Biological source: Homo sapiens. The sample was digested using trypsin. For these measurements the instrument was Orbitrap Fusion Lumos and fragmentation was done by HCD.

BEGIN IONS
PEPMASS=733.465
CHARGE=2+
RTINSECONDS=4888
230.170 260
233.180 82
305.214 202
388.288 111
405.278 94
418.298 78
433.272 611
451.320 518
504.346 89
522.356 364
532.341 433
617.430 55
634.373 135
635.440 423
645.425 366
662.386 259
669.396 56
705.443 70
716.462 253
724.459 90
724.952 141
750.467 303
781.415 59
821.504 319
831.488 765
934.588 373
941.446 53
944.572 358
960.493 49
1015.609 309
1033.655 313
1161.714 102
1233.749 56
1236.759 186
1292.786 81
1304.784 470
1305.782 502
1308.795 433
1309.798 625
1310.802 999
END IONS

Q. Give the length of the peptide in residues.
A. It has 8 residues.

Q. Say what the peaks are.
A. [(305.214, "cleaved tag"), (405.278, "a1"), (433.272, "b1"), (451.320, "y1"), (504.346, "a2"), (522.356, "y2"), (532.341, "b2"), (617.430, "a3"), (635.440, "y3"), (645.425, "b3"), (716.462, "b4"), (724.459, "precursor-H2O 2+"), (724.952, "precursor-NH3 2+"), (750.467, "y4"), (821.504, "y5"), (831.488, "b5"), (934.588, "y6"), (944.572, "b6"), (1015.609, "b7"), (1033.655, "y7")]

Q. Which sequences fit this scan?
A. [TMTpro]-QVLADIAK[TMTpro]
Confidence: 0.99
Other possibilities: -

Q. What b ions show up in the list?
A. b1, b2, b3, b4, b5, b6 and b7.

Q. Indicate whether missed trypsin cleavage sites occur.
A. Missed sites: 0.

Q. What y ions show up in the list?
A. y1, y2, y3, y4, y5, y6 and y7.